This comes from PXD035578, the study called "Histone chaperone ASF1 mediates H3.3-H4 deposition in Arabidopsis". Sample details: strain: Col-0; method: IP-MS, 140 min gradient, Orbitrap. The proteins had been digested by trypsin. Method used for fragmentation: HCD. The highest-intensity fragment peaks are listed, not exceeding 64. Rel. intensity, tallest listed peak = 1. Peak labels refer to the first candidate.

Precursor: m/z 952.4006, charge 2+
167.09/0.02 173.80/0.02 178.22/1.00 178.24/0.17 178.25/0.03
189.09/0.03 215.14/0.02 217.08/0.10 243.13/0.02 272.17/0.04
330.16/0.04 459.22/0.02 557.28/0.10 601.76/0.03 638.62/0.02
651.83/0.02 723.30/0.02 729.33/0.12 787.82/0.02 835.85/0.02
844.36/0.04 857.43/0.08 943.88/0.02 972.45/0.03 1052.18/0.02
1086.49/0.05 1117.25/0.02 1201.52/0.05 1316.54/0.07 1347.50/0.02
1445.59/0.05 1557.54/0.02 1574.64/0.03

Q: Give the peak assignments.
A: 729.33 = y7 | 557.28 = y5 | 217.08 = b2 | 857.43 = y8 | 1316.54 = y12 | 1086.49 = y10 | 1445.59 = y13 | 1201.52 = y11 | 844.36 = y15 2+ | 272.17 = y2 | 330.16 = b3 | 1574.64 = y14 | 189.09 = a2 | 972.45 = y9 | 723.30 = y13 2+ | 943.88 = prec-NH3 2+ | 787.82 = y14 2+ | 835.85 = y15-NH3 2+ | 1347.50 = b12

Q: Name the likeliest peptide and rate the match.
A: SELEEDDNDKGDGNNPR
Estimated probability: 99%

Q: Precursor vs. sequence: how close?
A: Compared with the calculated m/z (952.3987), the error amounts to +2.0 ppm.

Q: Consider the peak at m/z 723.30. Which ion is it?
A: That peak, m/z 723.30, is y13 2+: the last 13 residues (EDDNDKGDGNNPR), charge 2+.

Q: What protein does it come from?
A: Bms1-type G domain-containing protein (AXX17_At1g06360, A0A178WK84), residues 721 to 737; it is shared, with other genes numbering 1.

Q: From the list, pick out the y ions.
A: y2, y5, y7, y8, y9, y10, y11, y12, y13, y14 and y15.